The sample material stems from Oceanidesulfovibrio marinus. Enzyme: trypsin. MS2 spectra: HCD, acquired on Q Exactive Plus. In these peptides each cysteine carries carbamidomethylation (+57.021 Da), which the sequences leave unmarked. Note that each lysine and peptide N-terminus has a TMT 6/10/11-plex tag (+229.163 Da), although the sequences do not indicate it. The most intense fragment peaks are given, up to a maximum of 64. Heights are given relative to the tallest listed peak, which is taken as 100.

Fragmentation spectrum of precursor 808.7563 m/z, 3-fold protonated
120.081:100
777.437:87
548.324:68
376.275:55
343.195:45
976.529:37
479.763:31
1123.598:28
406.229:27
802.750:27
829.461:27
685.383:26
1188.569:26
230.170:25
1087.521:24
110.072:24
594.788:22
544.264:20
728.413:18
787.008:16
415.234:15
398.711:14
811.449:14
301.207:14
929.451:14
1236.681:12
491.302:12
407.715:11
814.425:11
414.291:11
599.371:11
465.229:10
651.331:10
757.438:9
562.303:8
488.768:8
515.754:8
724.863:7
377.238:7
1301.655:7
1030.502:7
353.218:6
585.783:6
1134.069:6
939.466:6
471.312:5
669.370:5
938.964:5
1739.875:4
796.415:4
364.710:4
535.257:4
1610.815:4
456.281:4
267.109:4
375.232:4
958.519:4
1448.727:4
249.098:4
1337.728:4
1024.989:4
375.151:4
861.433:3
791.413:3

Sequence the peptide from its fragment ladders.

Precursor m/z = 808.7563, charge = 3+, neutral mass = 2423.247 Da.

y series, C-terminal residue first, counted from water plus a proton (19.018):
y1 376.275: +357.257 = K(+229.16)
y2 491.302: +115.027 = D
y3 548.324: +57.022 = G
y4 685.383: +137.059 = H
y5 814.425: +129.042 = E
y6 929.451: +115.026 = D
y7 1030.502: +101.051 = T
y8 1087.521: +57.019 = G
y9 1188.569: +101.048 = T
y10 1301.655: +113.086 = L/I
y11 1448.727: +147.072 = F
Step from the last y ion to MH+: 975.53 = a gap that this step does not resolve

b ladder (N-terminus first), start = proton (1.007):
b1 301.207: +300.200 = A with the terminal +229.16
b2 414.291: +113.084 = L/I
b3 471.312: +57.021 = G
b4 599.371: +128.059 = Q
b5 728.413: +129.042 = E
b6 829.461: +101.048 = T
b7 976.529: +147.068 = F
b8 1123.598: +147.069 = F
b9 1236.681: +113.083 = L/I
b10 1337.728: +101.047 = T
b(n) 1610.815: +273.087 = a gap that this step does not resolve
b(n) 1739.875: +129.060 = E

For the matched peptide, ALGQETFFLTGTDEHGDK, the calculated mass is 2423.237 Da. Note that the steps do not separate L from I.

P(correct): 99%
Ion assignments: 110.072 = Imm-H | 120.081 = Imm-F | 230.170 = tag ion | 249.098 = int. EH-H2O | 267.109 = int. EH | 301.207 = b1 | 343.195 = y4^2+ | 375.151 = int. TGTD | 376.275 = y1 | 398.711 = y5-H2O^2+ | 407.715 = y5^2+ | 414.291 = b2 | 465.229 = y6^2+ | 471.312 = b3 | 491.302 = y2 | 515.754 = y7^2+ | 535.257 = y8-H2O^2+ | 544.264 = y8^2+ | 548.324 = y3 | 585.783 = y9-H2O^2+ | 594.788 = y9^2+ | 599.371 = b4 | 651.331 = y10^2+ | 685.383 = y4 | 724.863 = y11^2+ | 728.413 = b5 | 796.415 = y5-H2O | 802.750 = precursor-H2O^3+ | 811.449 = b6-H2O | 814.425 = y5 | 829.461 = b6 | 929.451 = y6 | 938.964 = b15^2+ | 939.466 = b15^2+ 13C | 958.519 = b7-H2O | 976.529 = b7 | 1024.989 = b17^2+ | 1030.502 = y7 | 1087.521 = y8 | 1123.598 = b8 | 1188.569 = y9 | 1236.681 = b9 | 1301.655 = y10 | 1337.728 = b10 | 1448.727 = y11 | 1610.815 = b13 | 1739.875 = b14